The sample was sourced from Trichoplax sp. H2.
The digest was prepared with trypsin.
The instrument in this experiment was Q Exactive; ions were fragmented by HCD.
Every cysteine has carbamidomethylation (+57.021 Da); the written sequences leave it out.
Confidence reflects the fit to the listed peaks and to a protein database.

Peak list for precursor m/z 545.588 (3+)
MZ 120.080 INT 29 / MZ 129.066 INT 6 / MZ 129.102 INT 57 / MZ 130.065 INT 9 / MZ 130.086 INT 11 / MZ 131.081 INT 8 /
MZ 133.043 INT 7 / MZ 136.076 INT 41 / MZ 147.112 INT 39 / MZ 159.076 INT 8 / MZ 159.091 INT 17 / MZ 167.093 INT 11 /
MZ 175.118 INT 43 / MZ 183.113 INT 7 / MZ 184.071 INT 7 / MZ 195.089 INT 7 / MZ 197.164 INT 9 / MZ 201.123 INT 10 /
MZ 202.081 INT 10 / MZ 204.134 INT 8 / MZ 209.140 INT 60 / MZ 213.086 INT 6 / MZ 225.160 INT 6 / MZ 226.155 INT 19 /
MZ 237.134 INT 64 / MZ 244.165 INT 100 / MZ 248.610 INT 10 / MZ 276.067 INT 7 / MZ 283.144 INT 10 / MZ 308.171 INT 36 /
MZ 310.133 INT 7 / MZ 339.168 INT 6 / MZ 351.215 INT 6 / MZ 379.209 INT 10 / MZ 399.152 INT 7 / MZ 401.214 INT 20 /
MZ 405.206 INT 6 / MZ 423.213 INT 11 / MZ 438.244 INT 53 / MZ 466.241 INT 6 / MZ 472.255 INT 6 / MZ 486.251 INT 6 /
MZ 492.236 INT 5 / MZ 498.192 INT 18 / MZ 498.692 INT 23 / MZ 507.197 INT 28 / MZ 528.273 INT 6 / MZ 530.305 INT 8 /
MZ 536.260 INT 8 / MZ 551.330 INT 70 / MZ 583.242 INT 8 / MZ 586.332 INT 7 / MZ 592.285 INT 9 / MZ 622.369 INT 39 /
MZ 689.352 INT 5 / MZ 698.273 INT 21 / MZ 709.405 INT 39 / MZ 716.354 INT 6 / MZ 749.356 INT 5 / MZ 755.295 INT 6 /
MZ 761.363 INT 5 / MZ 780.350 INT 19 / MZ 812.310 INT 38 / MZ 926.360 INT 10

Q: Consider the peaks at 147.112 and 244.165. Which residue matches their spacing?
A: gap=97.053; residue=proline (P); residue mass=97.053

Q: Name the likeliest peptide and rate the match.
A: HVWCDGGNSALGHPK
Reliability: 0.99

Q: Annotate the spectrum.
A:
mz,ion
129.102,y1-H2O
130.086,y1-NH3
131.081,internal-SA-CO
133.043,immonium C(cam)
147.112,y1
159.076,internal-SA
159.091,immonium W
167.093,internal-GH-CO
184.071,internal-NS-H2O
195.089,internal-GH
202.081,internal-NS
209.140,a2
226.155,y2-H2O
237.134,b2
244.165,y2
276.067,internal-CD
308.171,internal-LGH
379.209,internal-ALGH
405.206,b3-H2O
423.213,b3
438.244,y4
498.192,b9-H2O^2
498.692,b9-NH3^2
507.197,b9^2
551.330,y5
583.242,b4
622.369,y6
698.273,b5
709.405,y7
749.356,y14^2
755.295,b6
812.310,b7
926.360,b8

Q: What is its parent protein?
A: Zinc finger CHCC-type domain-containing protein (TRIADDRAFT_17646, B3RVH3, Trichoplax adhaerens), residues 55 to 69.

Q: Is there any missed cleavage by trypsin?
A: No, none.

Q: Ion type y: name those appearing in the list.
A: y1, y2, y4, y5, y6, y7 and y14.

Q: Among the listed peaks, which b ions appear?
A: b2, b3, b4, b5, b6, b7, b8 and b9.